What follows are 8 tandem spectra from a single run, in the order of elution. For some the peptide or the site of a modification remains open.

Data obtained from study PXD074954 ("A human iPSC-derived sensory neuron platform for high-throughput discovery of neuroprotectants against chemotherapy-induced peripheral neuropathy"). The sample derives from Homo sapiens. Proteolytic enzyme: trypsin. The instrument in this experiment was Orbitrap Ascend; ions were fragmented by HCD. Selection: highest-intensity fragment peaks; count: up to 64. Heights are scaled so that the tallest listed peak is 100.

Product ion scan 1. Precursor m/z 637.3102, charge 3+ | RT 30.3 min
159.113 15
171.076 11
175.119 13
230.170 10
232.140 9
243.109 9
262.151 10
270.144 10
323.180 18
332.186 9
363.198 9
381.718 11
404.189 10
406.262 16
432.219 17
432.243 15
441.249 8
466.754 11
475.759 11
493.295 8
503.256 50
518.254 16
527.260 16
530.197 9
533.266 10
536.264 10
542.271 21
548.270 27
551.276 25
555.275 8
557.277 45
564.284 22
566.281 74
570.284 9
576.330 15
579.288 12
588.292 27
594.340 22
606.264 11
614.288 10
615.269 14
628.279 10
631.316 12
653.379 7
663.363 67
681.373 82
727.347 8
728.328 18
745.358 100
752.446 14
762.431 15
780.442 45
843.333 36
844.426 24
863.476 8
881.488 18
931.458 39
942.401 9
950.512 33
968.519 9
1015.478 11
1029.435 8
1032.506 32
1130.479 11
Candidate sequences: {"[TMTpro]-TSTSVTSVNQAS[Phospho]TSR": "95%"}
Bond coverage: 12 of 14
Explained peaks:
159.113 15 ?
171.076 11 ?
175.119 13 y1
230.170 10 ?
232.140 9 ?
243.109 9 internal-NQ
262.151 10 y2
270.144 10 ?
323.180 18 ?
332.186 9 ?
363.198 9 y3
381.718 11 ?
404.189 10 ?
406.262 16 b1
432.219 17 y4-H3PO4
432.243 15 ?
441.249 8 ?
466.754 11 ?
475.759 11 ?
493.295 8 b2
503.256 50 y5-H3PO4
518.254 16 ?
527.260 16 ?
530.197 9 y4
533.266 10 ?
536.264 10 ?
542.271 21 ?
548.270 27 ?
551.276 25 ?
555.275 8 ?
557.277 45 ?
564.284 22 ?
566.281 74 ?
570.284 9 ?
576.330 15 b3-H2O
579.288 12 ?
588.292 27 ?
594.340 22 b3
606.264 11 ?
614.288 10 ?
615.269 14 ?
628.279 10 ?
631.316 12 ?
653.379 7 a4
663.363 67 b4-H2O
681.373 82 b4
727.347 8 ?
728.328 18 ?
745.358 100 y7-H3PO4
752.446 14 a5
762.431 15 b5-H2O
780.442 45 b5
843.333 36 y7
844.426 24 y8-H3PO4
863.476 8 b6-H2O
881.488 18 b6
931.458 39 y9-H3PO4
942.401 9 y8
950.512 33 b7-H2O
968.519 9 b7
1015.478 11 ?
1029.435 8 y9
1032.506 32 y10-H3PO4
1130.479 11 y10

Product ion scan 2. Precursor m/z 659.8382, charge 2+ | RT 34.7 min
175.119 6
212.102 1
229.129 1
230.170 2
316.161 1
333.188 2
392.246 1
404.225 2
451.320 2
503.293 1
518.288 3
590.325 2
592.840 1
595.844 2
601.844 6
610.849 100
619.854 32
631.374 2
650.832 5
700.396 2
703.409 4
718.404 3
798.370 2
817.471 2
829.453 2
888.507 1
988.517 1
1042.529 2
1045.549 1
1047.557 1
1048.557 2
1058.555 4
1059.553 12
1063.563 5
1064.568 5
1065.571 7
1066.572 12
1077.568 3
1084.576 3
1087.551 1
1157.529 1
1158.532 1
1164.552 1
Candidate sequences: {"[TMTpro]-SGS[Phospho]LSVASAR": "98%"}
Bond coverage: 7 of 9
Explained peaks:
175.119 6 y1
212.102 1 ?
229.129 1 y2-NH3
230.170 2 ?
316.161 1 y3-NH3
333.188 2 y3
392.246 1 b1
404.225 2 y4
451.320 2 ?
503.293 1 y5
518.288 3 b3-H3PO4
590.325 2 y6
592.840 1 ?
595.844 2 ?
601.844 6 ?
610.849 100 prec-H3PO4^2
619.854 32 ?
631.374 2 b4-H3PO4
650.832 5 prec-H2O^2
700.396 2 ?
703.409 4 y7
718.404 3 b5-H3PO4
798.370 2 b5-H2O
817.471 2 b6-H3PO4
829.453 2 y9-H3PO4
888.507 1 b7-H3PO4
988.517 1 ?
1042.529 2 ?
1045.549 1 ?
1047.557 1 ?
1048.557 2 ?
1058.555 4 ?
1059.553 12 ?
1063.563 5 ?
1064.568 5 ?
1065.571 7 ?
1066.572 12 ?
1077.568 3 ?
1084.576 3 ?
1087.551 1 ?
1157.529 1 ?
1158.532 1 ?
1164.552 1 ?

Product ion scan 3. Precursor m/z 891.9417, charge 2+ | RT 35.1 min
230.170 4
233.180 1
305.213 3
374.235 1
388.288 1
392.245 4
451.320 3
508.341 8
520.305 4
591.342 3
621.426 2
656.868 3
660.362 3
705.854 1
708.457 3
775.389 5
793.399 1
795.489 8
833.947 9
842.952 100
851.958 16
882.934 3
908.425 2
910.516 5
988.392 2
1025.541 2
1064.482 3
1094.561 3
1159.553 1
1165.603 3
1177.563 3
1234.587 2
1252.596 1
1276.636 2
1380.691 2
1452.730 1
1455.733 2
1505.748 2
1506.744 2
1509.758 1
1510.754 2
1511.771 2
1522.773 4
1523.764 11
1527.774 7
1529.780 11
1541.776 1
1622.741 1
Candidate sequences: {"[TMTpro]-SQAS[Phospho]DDSSLGK[TMTpro]": "99%"}
Bond coverage: 10 of 10
Explained peaks:
230.170 4 ?
233.180 1 ?
305.213 3 intact tag
374.235 1 ?
388.288 1 ?
392.245 4 b1
451.320 3 y1
508.341 8 y2
520.305 4 b2
591.342 3 b3
621.426 2 y3
656.868 3 ?
660.362 3 b4-H3PO4
705.854 1 ?
708.457 3 y4
775.389 5 b5-H3PO4
793.399 1 ?
795.489 8 y5
833.947 9 ?
842.952 100 prec-H3PO4^2
851.958 16 ?
882.934 3 prec-H2O^2
908.425 2 ?
910.516 5 y6
988.392 2 b6
1025.541 2 y7
1064.482 3 b8-H3PO4
1094.561 3 y8-H3PO4
1159.553 1 ?
1165.603 3 y9-H3PO4
1177.563 3 b9-H3PO4
1234.587 2 b10-H3PO4
1252.596 1 ?
1276.636 2 ?
1380.691 2 ?
1452.730 1 ?
1455.733 2 ?
1505.748 2 ?
1506.744 2 ?
1509.758 1 ?
1510.754 2 ?
1511.771 2 ?
1522.773 4 ?
1523.764 11 ?
1527.774 7 ?
1529.780 11 ?
1541.776 1 ?
1622.741 1 ?

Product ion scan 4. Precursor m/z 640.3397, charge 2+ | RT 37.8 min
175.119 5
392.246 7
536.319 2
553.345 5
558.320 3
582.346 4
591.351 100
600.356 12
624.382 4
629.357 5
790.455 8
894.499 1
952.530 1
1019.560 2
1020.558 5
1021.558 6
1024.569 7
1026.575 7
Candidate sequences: {"[TMTpro]-SPS[Phospho]APPALR": "98%"}
Bond coverage: 4 of 8
Explained peaks:
175.119 5 y1
392.246 7 b1
536.319 2 y5-NH3
553.345 5 y5
558.320 3 b3-H3PO4
582.346 4 ?
591.351 100 prec-H3PO4^2
600.356 12 ?
624.382 4 y6
629.357 5 b4-H3PO4
790.455 8 y8-H3PO4
894.499 1 b7-H3PO4
952.530 1 ?
1019.560 2 ?
1020.558 5 ?
1021.558 6 ?
1024.569 7 ?
1026.575 7 ?

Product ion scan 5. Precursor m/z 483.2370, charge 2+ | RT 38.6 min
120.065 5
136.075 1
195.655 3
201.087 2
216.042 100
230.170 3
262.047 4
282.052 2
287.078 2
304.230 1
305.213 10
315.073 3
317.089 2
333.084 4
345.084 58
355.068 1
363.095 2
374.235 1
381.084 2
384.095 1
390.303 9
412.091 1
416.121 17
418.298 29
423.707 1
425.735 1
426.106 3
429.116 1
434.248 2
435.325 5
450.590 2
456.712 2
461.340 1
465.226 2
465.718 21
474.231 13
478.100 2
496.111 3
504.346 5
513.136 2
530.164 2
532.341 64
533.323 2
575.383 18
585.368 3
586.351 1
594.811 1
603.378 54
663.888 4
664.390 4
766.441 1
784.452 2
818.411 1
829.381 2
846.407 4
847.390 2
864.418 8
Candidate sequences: {"[Acetyl]-S[Phospho]TPARRR": "50%", "[Acetyl]-ST[Phospho]PARRR": "10%"}
Positional isomers that this scan does not fully resolve.
Explained peaks for the leading candidate:
120.065 5 ?
136.075 1 ?
195.655 3 ?
201.087 2 ?
216.042 100 ?
230.170 3 ?
262.047 4 ?
282.052 2 ?
287.078 2 ?
304.230 1 ?
305.213 10 ?
315.073 3 ?
317.089 2 ?
333.084 4 ?
345.084 58 ?
355.068 1 ?
363.095 2 ?
374.235 1 ?
381.084 2 ?
384.095 1 ?
390.303 9 ?
412.091 1 ?
416.121 17 ?
418.298 29 ?
423.707 1 ?
425.735 1 ?
426.106 3 ?
429.116 1 ?
434.248 2 prec-H3PO4^2
435.325 5 ?
450.590 2 ?
456.712 2 ?
461.340 1 ?
465.226 2 ?
465.718 21 ?
474.231 13 prec-H2O^2
478.100 2 ?
496.111 3 ?
504.346 5 ?
513.136 2 ?
530.164 2 ?
532.341 64 ?
533.323 2 ?
575.383 18 ?
585.368 3 ?
586.351 1 ?
594.811 1 ?
603.378 54 ?
663.888 4 ?
664.390 4 ?
766.441 1 ?
784.452 2 ?
818.411 1 ?
829.381 2 ?
846.407 4 ?
847.390 2 ?
864.418 8 ?

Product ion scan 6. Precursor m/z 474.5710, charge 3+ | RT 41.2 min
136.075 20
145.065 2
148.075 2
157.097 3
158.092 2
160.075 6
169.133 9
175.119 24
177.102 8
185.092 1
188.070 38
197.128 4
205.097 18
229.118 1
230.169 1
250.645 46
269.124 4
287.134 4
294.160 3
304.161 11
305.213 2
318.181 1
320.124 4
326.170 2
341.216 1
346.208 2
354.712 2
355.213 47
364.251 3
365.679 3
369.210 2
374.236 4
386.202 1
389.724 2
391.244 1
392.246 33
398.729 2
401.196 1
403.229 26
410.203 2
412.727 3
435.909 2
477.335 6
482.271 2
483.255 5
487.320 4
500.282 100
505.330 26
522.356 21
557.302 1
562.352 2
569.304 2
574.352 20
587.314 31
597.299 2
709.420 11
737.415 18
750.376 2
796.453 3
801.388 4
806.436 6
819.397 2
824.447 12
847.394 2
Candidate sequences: {"[TMTpro]-SLS[Phospho]YSPVER": "99%"}
Bond coverage: 8 of 8
Explained peaks:
136.075 20 imm(Y)
145.065 2 ?
148.075 2 ?
157.097 3 internal-SP-CO
158.092 2 y1-NH3
160.075 6 ?
169.133 9 internal-PV-CO
175.119 24 y1
177.102 8 ?
185.092 1 internal-SP
188.070 38 ?
197.128 4 internal-PV
205.097 18 ?
229.118 1 internal-VE
230.169 1 ?
250.645 46 y4^2
269.124 4 ?
287.134 4 y2-NH3
294.160 3 y5^2
304.161 11 y2
305.213 2 intact tag
318.181 1 ?
320.124 4 ?
326.170 2 internal-PVE
341.216 1 ?
346.208 2 ?
354.712 2 ?
355.213 47 ?
364.251 3 a1
365.679 3 ?
369.210 2 ?
374.236 4 ?
386.202 1 y3-NH3
389.724 2 ?
391.244 1 ?
392.246 33 b1
398.729 2 ?
401.196 1 ?
403.229 26 y3
410.203 2 y7-H3PO4^2
412.727 3 ?
435.909 2 ?
477.335 6 a2
482.271 2 y4-H2O
483.255 5 y4-NH3
487.320 4 b2-H2O
500.282 100 y4
505.330 26 b2
522.356 21 ?
557.302 1 ?
562.352 2 ?
569.304 2 y5-H2O
574.352 20 b3-H3PO4
587.314 31 y5
597.299 2 ?
709.420 11 ?
737.415 18 b4-H3PO4
750.376 2 y6
796.453 3 ?
801.388 4 ?
806.436 6 ?
819.397 2 y7-H3PO4
824.447 12 b5-H3PO4
847.394 2 ?

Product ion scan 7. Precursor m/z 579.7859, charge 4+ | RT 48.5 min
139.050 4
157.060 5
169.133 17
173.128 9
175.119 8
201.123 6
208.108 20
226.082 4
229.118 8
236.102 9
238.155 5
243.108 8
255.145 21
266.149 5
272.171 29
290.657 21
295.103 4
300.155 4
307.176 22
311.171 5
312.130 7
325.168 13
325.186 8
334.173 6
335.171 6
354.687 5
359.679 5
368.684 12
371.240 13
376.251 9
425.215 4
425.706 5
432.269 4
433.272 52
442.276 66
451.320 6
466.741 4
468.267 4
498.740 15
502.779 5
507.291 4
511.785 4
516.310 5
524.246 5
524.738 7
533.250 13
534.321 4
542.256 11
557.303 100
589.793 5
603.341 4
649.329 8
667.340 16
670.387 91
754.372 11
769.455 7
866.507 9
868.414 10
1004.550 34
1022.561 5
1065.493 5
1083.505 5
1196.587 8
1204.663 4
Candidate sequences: {"[TMTpro]-AGM[Oxidation]SSNQSISS[Phospho]PVLDAVPR": "90%", "[TMTpro]-AGM[Oxidation]SSNQSIS[Phospho]SPVLDAVPR": "5%"}
Positional isomers that this scan does not fully resolve.
Bond coverage: 15 of 18
Explained peaks for the leading candidate:
139.050 4 ?
157.060 5 ?
169.133 17 ?
173.128 9 internal-SI-CO
175.119 8 y1
201.123 6 internal-SI
208.108 20 ?
226.082 4 ?
229.118 8 internal-LD
236.102 9 ?
238.155 5 ?
243.108 8 internal-NQ
255.145 21 y2-NH3
266.149 5 ?
272.171 29 y2
290.657 21 ?
295.103 4 ?
300.155 4 internal-LDA
307.176 22 ?
311.171 5 ?
312.130 7 ?
325.168 13 ?
325.186 8 ?
334.173 6 ?
335.171 6 ?
354.687 5 ?
359.679 5 ?
368.684 12 ?
371.240 13 y3
376.251 9 b1
425.215 4 ?
425.706 5 ?
432.269 4 ?
433.272 52 b2
442.276 66 y4
451.320 6 ?
466.741 4 ?
468.267 4 y9-H3PO4^2
498.740 15 ?
502.779 5 ?
507.291 4 ?
511.785 4 y10-H3PO4^2
516.310 5 b3-CH4SO
524.246 5 ?
524.738 7 ?
533.250 13 ?
534.321 4 ?
542.256 11 ?
557.303 100 y5
589.793 5 ?
603.341 4 b4-CH4SO
649.329 8 b4-H2O
667.340 16 b4
670.387 91 y6
754.372 11 b5
769.455 7 y7
866.507 9 y8
868.414 10 b6
1004.550 34 ?
1022.561 5 y10-H3PO4
1065.493 5 b8-H2O
1083.505 5 b8
1196.587 8 b9
1204.663 4 ?

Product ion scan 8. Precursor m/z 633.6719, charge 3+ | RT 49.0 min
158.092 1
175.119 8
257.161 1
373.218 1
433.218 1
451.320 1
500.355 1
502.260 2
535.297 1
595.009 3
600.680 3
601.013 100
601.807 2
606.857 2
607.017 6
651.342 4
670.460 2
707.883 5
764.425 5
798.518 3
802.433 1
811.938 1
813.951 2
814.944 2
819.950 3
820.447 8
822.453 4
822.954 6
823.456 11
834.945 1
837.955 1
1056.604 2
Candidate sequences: {"[TMTpro]-S[Phospho]QSREEQAVLLVR": "70%", "[TMTpro]-SQS[Phospho]REEQAVLLVR": "30%"}
Positional isomers that this scan does not fully resolve.
Explained peaks for the leading candidate:
158.092 1 y1-NH3
175.119 8 y1
257.161 1 y2-NH3
373.218 1 b4-H3PO4^2
433.218 1 ?
451.320 1 ?
500.355 1 y4
502.260 2 b6-H3PO4^2
535.297 1 ?
595.009 3 ?
600.680 3 ?
601.013 100 prec-H3PO4^3
601.807 2 b8-H3PO4^2
606.857 2 y10^2
607.017 6 ?
651.342 4 b9-H3PO4^2
670.460 2 y6
707.883 5 b10-H3PO4^2
764.425 5 b11-H3PO4^2
798.518 3 y7
802.433 1 ?
811.938 1 ?
813.951 2 ?
814.944 2 ?
819.950 3 ?
820.447 8 ?
822.453 4 ?
822.954 6 ?
823.456 11 ?
834.945 1 ?
837.955 1 ?
1056.604 2 y9